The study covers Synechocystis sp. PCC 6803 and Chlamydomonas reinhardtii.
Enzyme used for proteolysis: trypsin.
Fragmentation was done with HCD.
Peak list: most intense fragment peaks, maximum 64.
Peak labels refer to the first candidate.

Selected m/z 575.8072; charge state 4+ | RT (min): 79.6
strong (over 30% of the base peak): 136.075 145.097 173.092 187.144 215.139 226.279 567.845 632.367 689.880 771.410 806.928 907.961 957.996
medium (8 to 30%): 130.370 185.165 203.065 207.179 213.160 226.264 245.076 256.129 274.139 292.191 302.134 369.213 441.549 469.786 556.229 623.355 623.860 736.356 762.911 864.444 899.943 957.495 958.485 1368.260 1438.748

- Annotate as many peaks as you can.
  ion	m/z
y7(2+)	469.786
y9(2+) +PV	567.845
y10(2+) +E	632.367
y11(2+) +D	689.880
y12(2+) +Y	771.410
y13(2+) +A	806.928
y14(2+) +D	864.444
y15(2+) +S	907.961
y16(2+) +V	957.495
b2 +TA	173.092
b3 +T	274.139
b17(2+)	958.485
y10-H2O(2+)	623.355
y10-NH3(2+)	623.860
b3-H2O	256.129
b4-H2O	369.213
a2	145.097
int(LV-CO)	185.165
int(TL-CO)	187.144
int(SD)	203.065
int(LV)	213.160
int(TL)	215.139
int(DE)	245.076
int(VSD)	302.134
Y immonium	136.075
y16(2+) M+1	957.996

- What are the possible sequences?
  TATLVSDAYDEPVHIFRPLR
Estimated confidence: very strong, 99%
Close rivals: n/a

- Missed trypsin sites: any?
  No site was missed.